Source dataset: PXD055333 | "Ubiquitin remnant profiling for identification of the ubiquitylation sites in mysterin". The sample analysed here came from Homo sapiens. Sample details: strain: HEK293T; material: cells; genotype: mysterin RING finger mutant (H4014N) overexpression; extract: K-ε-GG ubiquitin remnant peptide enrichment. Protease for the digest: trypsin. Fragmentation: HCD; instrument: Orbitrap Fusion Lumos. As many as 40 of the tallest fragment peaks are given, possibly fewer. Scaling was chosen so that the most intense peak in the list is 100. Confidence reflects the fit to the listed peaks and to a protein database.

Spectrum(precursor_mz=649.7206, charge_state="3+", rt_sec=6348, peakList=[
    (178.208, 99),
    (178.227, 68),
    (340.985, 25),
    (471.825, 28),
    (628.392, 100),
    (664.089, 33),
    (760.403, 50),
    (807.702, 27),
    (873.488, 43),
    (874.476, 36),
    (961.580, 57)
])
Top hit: RTILEM[+15.9949]LLGFLKLQQK (tentative)
Assignments:
| m/z | ion |
|---|---|
| 628.392 | precursor-CH4SO^3 |
| 760.403 | b6 |
| 873.488 | b7 |
| 961.580 | y8 |